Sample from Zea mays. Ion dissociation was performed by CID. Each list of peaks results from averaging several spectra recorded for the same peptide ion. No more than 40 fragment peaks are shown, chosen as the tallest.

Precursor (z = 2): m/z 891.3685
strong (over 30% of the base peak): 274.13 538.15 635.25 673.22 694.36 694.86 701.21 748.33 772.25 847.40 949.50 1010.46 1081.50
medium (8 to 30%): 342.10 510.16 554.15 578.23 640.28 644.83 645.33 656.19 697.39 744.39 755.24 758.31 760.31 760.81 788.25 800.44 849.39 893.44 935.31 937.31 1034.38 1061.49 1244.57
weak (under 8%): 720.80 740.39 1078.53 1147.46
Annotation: 342.10 [y2], 510.16 [a4], 538.15 [b4], 554.15 [internal-DC[Carbamidomethyl]DY], 578.23 [y4], 635.25 [y5], 673.22 [a5], 701.21 [b5], 720.80 [b12 2+], 748.33 [y6], 760.31 [y12 2+], 760.81 [y12 2+ 13C], 772.25 [b6], 847.40 [y7], 935.31 [b7], 1010.46 [y8], 1034.38 [b8], 1081.50 [y9], 1147.46 [b9], 1244.57 [y10]
Likeliest peptide: FDC[Carbamidomethyl]DYAYVLGHVC[Carbamidomethyl]Y, probability 0.99
Chemical formula: C81H108N18O24S2 | Calculated monoisotopic mass: 1780.7225 Da | Matched intensity: 67% | Bonds covered: 9 of 13 | Order taken from the database: F1-D2, C3-D4, H11-V12, C13-Y14